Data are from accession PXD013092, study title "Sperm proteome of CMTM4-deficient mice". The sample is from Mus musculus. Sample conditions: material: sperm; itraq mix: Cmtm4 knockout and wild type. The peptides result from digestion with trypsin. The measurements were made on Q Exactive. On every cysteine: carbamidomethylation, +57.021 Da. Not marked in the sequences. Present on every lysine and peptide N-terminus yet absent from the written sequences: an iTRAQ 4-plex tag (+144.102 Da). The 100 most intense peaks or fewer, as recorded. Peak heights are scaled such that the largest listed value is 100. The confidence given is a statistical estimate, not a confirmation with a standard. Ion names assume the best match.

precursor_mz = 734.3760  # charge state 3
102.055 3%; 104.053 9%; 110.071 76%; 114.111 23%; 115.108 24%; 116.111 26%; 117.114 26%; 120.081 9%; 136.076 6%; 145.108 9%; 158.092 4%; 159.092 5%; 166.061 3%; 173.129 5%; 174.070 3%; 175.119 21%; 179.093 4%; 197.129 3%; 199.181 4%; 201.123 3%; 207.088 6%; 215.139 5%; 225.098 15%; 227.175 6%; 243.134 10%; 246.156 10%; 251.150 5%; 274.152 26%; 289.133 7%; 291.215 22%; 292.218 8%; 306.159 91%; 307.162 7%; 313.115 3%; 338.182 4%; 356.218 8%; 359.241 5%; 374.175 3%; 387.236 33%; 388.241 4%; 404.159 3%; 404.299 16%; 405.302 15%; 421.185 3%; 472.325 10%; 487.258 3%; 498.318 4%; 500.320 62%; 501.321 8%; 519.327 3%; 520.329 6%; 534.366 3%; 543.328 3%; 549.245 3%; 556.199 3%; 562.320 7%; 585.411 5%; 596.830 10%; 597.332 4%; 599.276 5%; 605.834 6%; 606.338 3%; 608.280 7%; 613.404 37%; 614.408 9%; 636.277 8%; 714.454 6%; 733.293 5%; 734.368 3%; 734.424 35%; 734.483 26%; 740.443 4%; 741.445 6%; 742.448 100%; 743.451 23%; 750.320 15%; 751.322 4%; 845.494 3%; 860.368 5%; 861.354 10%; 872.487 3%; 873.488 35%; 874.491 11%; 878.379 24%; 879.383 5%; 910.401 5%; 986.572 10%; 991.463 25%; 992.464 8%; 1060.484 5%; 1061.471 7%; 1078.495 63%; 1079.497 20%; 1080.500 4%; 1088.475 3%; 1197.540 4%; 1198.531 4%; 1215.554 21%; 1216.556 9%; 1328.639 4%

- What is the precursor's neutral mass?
  Using (m/z − 1.00728) × 3, the mass is 2200.106 Da.

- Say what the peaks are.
    102.055 E immonium
  104.053 M immonium
  110.071 H immonium
  114.111 reporter
  115.108 reporter
  116.111 reporter
  117.114 reporter
  145.108 intact tag
  158.092 y1-17
  173.129 int. SI-28
  175.119 y1
  199.181 int. IL-28
  201.123 int. SI
  207.088 int. HS-18
  215.139 int. LE-28
  225.098 int. HS
  227.175 int. IL
  243.134 int. LE
  246.156 a1
  251.150 int. IH
  274.152 b1
  289.133 y2-17
  306.159 y2
  307.162 y2 isotope
  338.182 int. IHS
  356.218 int. LLE
  359.241 a2
  374.175 int. LEM
  387.236 b2
  388.241 b2 isotope
  404.159 y3-17
  421.185 y3
  472.325 a3
  487.258 int. LLEM
  500.320 b3
  501.321 b3 isotope
  549.245 y4
  562.320 b8^2
  585.411 a4
  596.830 b9-18^2
  597.332 b9-18^2 isotope
  599.276 y10-18^2
  605.834 b9^2
  606.338 b9^2 isotope
  608.280 y10^2
  613.404 b4
  614.408 b4 isotope
  636.277 y5
  714.454 a5
  742.448 b5
  743.451 b5 isotope
  750.320 y6
  751.322 y6 isotope
  845.494 a6
  860.368 y7-18
  861.354 y7-17
  873.488 b6
  874.491 b6 isotope
  878.379 y7
  879.383 y7 isotope
  986.572 b7
  991.463 y8
  992.464 y8 isotope
  1060.484 y9-18
  1061.471 y9-17
  1078.495 y9
  1079.497 y9 isotope
  1080.500 y9 2nd isotope
  1197.540 y10-18
  1198.531 y10-17
  1215.554 y10
  1216.556 y10 isotope
  1328.639 y11

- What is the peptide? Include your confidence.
  #1 EILLEMIHSIQNSQDMR	confident